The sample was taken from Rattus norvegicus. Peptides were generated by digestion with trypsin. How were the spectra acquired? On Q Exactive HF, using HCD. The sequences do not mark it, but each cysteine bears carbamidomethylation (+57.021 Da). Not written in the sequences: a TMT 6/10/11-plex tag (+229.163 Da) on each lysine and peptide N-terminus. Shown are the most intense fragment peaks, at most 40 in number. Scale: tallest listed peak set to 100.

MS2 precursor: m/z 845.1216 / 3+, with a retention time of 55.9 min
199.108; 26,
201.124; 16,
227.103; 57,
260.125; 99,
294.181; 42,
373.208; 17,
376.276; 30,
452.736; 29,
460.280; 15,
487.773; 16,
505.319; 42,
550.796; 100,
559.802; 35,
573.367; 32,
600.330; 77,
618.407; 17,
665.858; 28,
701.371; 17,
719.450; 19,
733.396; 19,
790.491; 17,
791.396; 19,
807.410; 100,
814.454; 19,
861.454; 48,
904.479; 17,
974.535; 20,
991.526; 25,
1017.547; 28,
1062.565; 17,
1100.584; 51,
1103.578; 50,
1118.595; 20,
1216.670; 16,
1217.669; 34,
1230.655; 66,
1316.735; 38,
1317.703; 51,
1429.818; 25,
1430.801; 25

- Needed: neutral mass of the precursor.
  A neutral mass of 2532.343 Da follows from (m/z − 1.00728) × 3.

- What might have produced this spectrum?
  - VMICQLEISPAASLEALTMAR: near certain, 99%

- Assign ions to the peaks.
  {"b_2": 460.280, "b_3": 573.367, "b_4": 733.396, "y_7": 791.396, "b_5": 861.454, "y_8": 904.479, "b_6": 974.535, "y_9": 991.526, "y_10": 1062.565, "b_7": 1103.578, "b_8": 1216.670, "y_12": 1230.655, "y_13": 1317.703}

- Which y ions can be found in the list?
  y7, y8, y9, y10, y12 and y13.

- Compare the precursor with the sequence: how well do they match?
  Error in ppm: +4.5 (calculated m/z 845.1178).